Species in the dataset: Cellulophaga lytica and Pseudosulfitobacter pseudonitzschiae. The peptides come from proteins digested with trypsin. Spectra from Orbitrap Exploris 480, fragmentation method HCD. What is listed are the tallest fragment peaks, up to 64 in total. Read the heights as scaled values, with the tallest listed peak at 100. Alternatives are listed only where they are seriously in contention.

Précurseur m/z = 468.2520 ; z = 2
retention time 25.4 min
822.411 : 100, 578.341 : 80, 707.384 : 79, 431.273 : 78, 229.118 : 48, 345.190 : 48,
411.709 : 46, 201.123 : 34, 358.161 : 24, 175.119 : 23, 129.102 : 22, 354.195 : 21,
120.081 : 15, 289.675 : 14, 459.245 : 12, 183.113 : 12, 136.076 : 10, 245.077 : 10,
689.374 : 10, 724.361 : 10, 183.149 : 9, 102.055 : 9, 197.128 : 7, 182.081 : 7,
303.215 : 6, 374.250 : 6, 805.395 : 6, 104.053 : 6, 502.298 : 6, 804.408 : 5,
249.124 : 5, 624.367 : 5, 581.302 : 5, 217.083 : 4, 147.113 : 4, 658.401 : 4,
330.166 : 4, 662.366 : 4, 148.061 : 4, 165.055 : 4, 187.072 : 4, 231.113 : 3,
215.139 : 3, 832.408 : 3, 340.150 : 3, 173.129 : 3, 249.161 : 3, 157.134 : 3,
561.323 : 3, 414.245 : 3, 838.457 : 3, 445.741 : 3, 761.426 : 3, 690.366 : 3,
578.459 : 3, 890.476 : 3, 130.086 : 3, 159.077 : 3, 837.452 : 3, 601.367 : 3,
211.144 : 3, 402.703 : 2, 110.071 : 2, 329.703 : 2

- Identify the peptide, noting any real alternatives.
  LDEFGAKR (confident)

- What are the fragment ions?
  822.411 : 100 y7, 578.341 : 80 y5, 707.384 : 79 y6, 431.273 : 78 y4, 229.118 : 48 b2, 345.190 : 48 y6-H2O++,
411.709 : 46 y7++, 201.123 : 34 a2, 358.161 : 24 b3, 175.119 : 23 y1, 129.102 : 22 unassigned, 354.195 : 21 y6++,
120.081 : 15 imm. F, 289.675 : 14 y5++, 459.245 : 12 precursor-H2O++, 183.113 : 12 unassigned, 136.076 : 10 unassigned, 245.077 : 10 internal DE,
689.374 : 10 y6-H2O, 724.361 : 10 unassigned, 183.149 : 9 unassigned, 102.055 : 9 imm. E, 197.128 : 7 unassigned, 182.081 : 7 unassigned,
303.215 : 6 y2, 374.250 : 6 y3, 805.395 : 6 unassigned, 104.053 : 6 unassigned, 502.298 : 6 unassigned, 804.408 : 5 y7-H2O,
249.124 : 5 unassigned, 624.367 : 5 unassigned, 581.302 : 5 unassigned, 217.083 : 4 internal DE-CO, 147.113 : 4 unassigned, 658.401 : 4 unassigned,
330.166 : 4 a3, 662.366 : 4 unassigned, 148.061 : 4 unassigned, 165.055 : 4 unassigned, 187.072 : 4 unassigned, 231.113 : 3 unassigned,
215.139 : 3 unassigned, 832.408 : 3 unassigned, 340.150 : 3 b3-H2O, 173.129 : 3 unassigned, 249.161 : 3 unassigned, 157.134 : 3 unassigned,
561.323 : 3 unassigned, 414.245 : 3 y4-NH3, 838.457 : 3 unassigned, 445.741 : 3 unassigned, 761.426 : 3 unassigned, 690.366 : 3 unassigned,
578.459 : 3 unassigned, 890.476 : 3 unassigned, 130.086 : 3 unassigned, 159.077 : 3 unassigned, 837.452 : 3 unassigned, 601.367 : 3 unassigned,
211.144 : 3 unassigned, 402.703 : 2 y7-H2O++, 110.071 : 2 unassigned, 329.703 : 2 unassigned

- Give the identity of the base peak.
  m/z 822.411 is identified as y7, representing the last 7 residues (DEFGAKR), charge 1+.

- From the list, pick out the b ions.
  b2 and b3.